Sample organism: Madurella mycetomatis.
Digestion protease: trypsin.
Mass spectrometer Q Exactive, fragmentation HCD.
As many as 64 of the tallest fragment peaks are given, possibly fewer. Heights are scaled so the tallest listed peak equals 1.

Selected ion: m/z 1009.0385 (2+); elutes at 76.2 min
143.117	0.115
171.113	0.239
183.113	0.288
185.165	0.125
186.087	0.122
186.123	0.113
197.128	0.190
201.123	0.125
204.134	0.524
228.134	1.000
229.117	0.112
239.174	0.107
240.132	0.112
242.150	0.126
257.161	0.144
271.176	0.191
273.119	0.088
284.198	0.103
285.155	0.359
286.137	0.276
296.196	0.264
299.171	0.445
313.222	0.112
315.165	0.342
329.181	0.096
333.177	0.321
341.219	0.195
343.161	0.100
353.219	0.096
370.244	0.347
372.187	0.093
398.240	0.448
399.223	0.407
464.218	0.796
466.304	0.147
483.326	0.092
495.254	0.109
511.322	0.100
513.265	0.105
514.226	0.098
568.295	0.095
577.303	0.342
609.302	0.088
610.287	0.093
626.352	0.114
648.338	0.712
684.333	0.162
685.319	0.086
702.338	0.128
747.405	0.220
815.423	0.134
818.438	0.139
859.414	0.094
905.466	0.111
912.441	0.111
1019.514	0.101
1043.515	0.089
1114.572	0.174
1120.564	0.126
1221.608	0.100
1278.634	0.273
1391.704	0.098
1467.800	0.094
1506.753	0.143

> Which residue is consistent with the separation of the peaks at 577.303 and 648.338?
The spacing of 71.035 matches alanine (A), whose residue mass is 71.037.

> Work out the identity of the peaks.
204.134 = y2, 333.177 = y3, 464.218 = y4, 577.303 = y5, 648.338 = y6, 747.405 = y7, 818.438 = y8, 905.466 = y9, 1019.514 = y10, 1120.564 = y11, 1221.608 = y12, 1278.634 = y13, 1391.704 = y14, 1506.753 = y15, 228.134 = b3, 341.219 = b4, 398.240 = b5, 511.322 = b6, 626.352 = b7, 186.123 = y2-H2O, 315.165 = y3-H2O, 313.222 = a4, 370.244 = a5, 483.326 = a6, 143.117 = int AV-CO, 171.113 = int AV, 201.123 = int ID-CO, 229.117 = int ID, 242.150 = int AVA, 273.119 = int NSA, 284.198 = int AVI, 286.137 = int GID, 329.181 = int SAVA, 372.187 = int NSAV, 399.223 = int IGID

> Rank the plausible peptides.
GAVIGIDLGTTNSAVAIMEGK, 0.99

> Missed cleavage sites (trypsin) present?
No site was missed.

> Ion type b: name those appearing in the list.
b3, b4, b5, b6 and b7.

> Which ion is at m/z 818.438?
The identity of the m/z 818.438 peak is y8: the last 8 residues (AVAIMEGK), charge 1+.